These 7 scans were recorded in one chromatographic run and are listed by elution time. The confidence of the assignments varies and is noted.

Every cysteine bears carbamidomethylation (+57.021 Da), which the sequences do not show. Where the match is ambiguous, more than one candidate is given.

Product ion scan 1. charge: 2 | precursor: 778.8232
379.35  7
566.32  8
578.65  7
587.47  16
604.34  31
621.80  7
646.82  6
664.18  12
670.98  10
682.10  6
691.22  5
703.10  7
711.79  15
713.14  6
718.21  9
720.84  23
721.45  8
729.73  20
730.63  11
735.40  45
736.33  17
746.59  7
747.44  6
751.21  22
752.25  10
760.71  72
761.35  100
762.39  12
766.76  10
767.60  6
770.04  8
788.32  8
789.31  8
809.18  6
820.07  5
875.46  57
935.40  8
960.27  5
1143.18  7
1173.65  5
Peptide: ESS[Phospho]PSNSPSPQGFR
Estimated probability: 0.90
Measured neutral mass: 1555.632 Da | Stretches of unproven order: E1-S2, P4-N6, P10-Q11, G12-R14
Peak assignments: 379.35 [y3 +GFR], 604.34 [y5 +PQ], 691.22 [y6 +S], 788.32 [y7 +P], 875.46 [y8 +S], 1173.65 [y11 +PSN], 587.47 [y11++], 670.98 [y12++ +S[Phospho]], 682.10 [b6], 621.80 [y12-H3PO4++], 664.18 [b6-H2O], 751.21 [b7-H2O], 935.40 [b9-H2O], 729.73 [precursor-H3PO4++], 770.04 [precursor-H2O++]

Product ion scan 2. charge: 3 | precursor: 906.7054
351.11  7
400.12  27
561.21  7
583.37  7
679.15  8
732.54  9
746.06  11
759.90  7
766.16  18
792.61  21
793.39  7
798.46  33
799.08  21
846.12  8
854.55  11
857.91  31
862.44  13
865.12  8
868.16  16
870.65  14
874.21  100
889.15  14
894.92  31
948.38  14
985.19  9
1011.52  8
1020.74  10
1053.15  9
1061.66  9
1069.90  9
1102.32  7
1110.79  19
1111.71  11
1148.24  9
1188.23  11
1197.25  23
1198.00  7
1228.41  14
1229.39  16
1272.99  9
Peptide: SGT[Phospho]PPRPGSVTNMQADECTAT[Phospho]PQR
Estimated probability: 0.35
Lower-ranked matches: S[Phospho]GTPPRPGSVTNMQADECTAT[Phospho]PQR - 0.25; SGT[Phospho]PPRPGSVTNMQADECT[Phospho]ATPQR - 0.05; SGTPPRPGS[Phospho]VTNMQADECTAT[Phospho]PQR - 0.05
Positional isomers that this scan does not fully resolve.
Measured neutral mass: 2717.094 Da
Peak assignments, assuming the first: 400.12 [y3 +PQR], 1228.41 [y10], 679.15 [y11++ +Q], 766.16 [y20+++], 1197.25 [y21++ +P], 798.46 [y21+++], 746.06 [b14++], 1069.90 [b20++], 1272.99 [b23++ +T[Phospho]PQ], 1188.23 [y21-H2O++], 854.55 [b17-H3PO4++], 985.19 [b19-H3PO4++], 1020.74 [b20-H3PO4++], 732.54 [b15-H3PO4++ or b8-H3PO4], 1148.24 [y21-H3PO4++ or y20++], 874.21 [precursor-H3PO4+++]

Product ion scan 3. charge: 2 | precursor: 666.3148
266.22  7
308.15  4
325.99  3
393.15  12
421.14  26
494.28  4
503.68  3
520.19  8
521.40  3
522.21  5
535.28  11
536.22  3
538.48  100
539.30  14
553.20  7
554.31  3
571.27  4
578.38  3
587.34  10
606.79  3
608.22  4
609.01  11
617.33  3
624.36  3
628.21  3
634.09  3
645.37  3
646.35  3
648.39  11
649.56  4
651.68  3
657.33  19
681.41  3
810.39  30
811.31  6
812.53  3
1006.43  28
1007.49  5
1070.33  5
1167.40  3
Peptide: ASS[Phospho]PVFGATSTVK
Estimated probability: 0.98
Measured neutral mass: 1330.615 Da | Stretches of unproven order: A1-S2, P4-V5, F6-A8, T9-K13
Peak assignments: 535.28 [y5], 810.39 [y8 +FGA], 1006.43 [y10 +PV], 503.68 [y10++], 587.34 [y11++ +S[Phospho]], 325.99 [b3 +ASS[Phospho]], 522.21 [b5 +PV], 645.37 [y7-H2O], 538.48 [y11-H3PO4++], 308.15 [b3-H2O], 571.27 [b6-H3PO4], 628.21 [b7-H3PO4], 1167.40 [b12-H2O], 494.28 [a5], 657.33 [precursor-H2O++], 536.22 [y5 M+1], 811.31 [y8 M+1], 1007.49 [y10 M+1]

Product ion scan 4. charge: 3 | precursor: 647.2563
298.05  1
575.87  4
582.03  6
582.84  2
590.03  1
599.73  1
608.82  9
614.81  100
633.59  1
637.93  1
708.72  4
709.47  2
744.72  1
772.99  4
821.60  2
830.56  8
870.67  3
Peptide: S[Phospho]LDGAS[Phospho]VSENHEIYMK
Estimated probability: 0.65
Lower-ranked matches: S[Phospho]LDGASVS[Phospho]ENHEIYMK - 0.15; S[Phospho]LDGASVSENHEIY[Phospho]MK - 0.10
Positional isomers that this scan does not fully resolve.
Measured neutral mass: 1938.747 Da
Peak assignments, assuming the first: 575.87 [y9++], 708.72 [y11++ +S[Phospho]V], 772.99 [y13++ +GA], 830.56 [y14++ +D], 821.60 [y14-H2O++], 298.05 [b3-H3PO4], 614.81 [precursor-H3PO4+++]

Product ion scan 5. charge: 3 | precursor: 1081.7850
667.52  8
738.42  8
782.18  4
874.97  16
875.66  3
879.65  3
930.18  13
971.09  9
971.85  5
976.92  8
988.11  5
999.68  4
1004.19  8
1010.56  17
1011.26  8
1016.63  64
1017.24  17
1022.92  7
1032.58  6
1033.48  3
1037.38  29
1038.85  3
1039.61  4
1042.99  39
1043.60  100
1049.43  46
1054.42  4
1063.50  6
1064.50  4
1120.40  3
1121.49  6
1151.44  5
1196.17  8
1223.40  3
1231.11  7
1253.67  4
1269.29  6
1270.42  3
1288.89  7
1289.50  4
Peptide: [Acetyl]-ASSS[Phospho]S[Phospho]PERGLEALRDTDESEGEAPGPSGPR
Estimated probability: 0.15
Lower-ranked matches: [Acetyl]-AS[Phospho]SSS[Phospho]PERGLEALRDTDESEGEAPGPSGPR - 0.15; [Acetyl]-ASS[Phospho]SS[Phospho]PERGLEALRDTDESEGEAPGPSGPR - 0.15
Positional isomers that this scan does not fully resolve.
Measured neutral mass: 3242.333 Da
Peak assignments, assuming the first: 667.52 [y7], 738.42 [y8 +A], 971.09 [y19++], 1120.40 [y22++ +GLE], 874.97 [y25+++ +PER], 1004.19 [b8], 930.18 [b16++], 988.11 [b17++ +D], 1253.67 [b22++], 1043.60 [b18-H2O++], 1049.43 [precursor-H3PO4+++]

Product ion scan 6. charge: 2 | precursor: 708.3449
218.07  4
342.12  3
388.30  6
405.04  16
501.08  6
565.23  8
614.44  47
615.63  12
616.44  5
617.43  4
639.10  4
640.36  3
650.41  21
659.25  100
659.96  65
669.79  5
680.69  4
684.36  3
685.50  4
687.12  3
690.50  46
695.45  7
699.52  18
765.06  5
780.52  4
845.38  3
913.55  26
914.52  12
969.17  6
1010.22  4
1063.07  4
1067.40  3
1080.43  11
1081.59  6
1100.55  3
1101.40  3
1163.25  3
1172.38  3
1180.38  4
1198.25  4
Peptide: STFS[Phospho]PISDLGLAK
Estimated probability: 0.98
Measured neutral mass: 1414.675 Da | Stretches of unproven order: S1-T2, P5-D8, G10-L11, A12-K13
Peak assignments: 218.07 [y2 +AK], 388.30 [y4 +GL], 501.08 [y5 +L], 913.55 [y9], 1080.43 [y10 +S[Phospho]], 614.44 [y11++ +F], 565.23 [y11-H3PO4++], 405.04 [b4-H3PO4], 1010.22 [b9-H2O], 1067.40 [b10-H2O], 1100.55 [b11-H3PO4], 1180.38 [b11-H2O], 659.25 [precursor-H3PO4++], 699.52 [precursor-H2O++], 914.52 [y9 M+1], 1081.59 [y10 M+1]

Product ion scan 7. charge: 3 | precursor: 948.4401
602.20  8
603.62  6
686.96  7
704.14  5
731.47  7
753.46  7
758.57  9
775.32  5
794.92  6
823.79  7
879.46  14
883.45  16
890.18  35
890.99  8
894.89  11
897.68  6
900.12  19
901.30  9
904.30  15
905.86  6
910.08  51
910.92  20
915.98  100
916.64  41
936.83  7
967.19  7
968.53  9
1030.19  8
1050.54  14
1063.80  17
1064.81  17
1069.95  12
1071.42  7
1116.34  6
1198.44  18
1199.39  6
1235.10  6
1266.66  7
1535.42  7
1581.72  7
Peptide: [Gln->pyro-Glu]-QTELFAHFIQPSAQKS[Phospho]PTS[Phospho]PLNMK
Estimated probability: 0.70
Lower-ranked matches: [Gln->pyro-Glu]-QTELFAHFIQPSAQKS[Phospho]PT[Phospho]SPLNMK - 0.05; [Gln->pyro-Glu]-QTELFAHFIQPS[Phospho]AQKSPTS[Phospho]PLNMK - 0.05
Positional isomers that this scan does not fully resolve.
Measured neutral mass: 2842.298 Da
Peak assignments, assuming the first: 967.19 [y8], 731.47 [y12++], 1198.44 [b10], 1581.72 [b14], 1116.34 [y9-H2O], 894.89 [y16-H3PO4++], 968.53 [y17-H3PO4++], 890.18 [b16-H3PO4++], 602.20 [y5 or b5], 915.98 [precursor-H3PO4+++], 1199.39 [b10 M+1]

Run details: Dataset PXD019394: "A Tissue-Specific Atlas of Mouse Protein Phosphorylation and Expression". The sample material stems from Mus musculus. Tissue protein extracts separated by SDS-PAGE (65 µg), gel slices digested in-gel with trypsin; phosphopeptides enriched by SCX fractionation and IMAC; LC-MS/MS on LTQ-Velos-Orbitrap. Sample details: run type: fraction series; material: testis; extract: phosphopeptides, SCX-IMAC enrichment; fraction: 4. Peptides were generated by digestion with trypsin. Ion dissociation was performed by CID. Expect fragment mass errors of up to 0.5 m/z.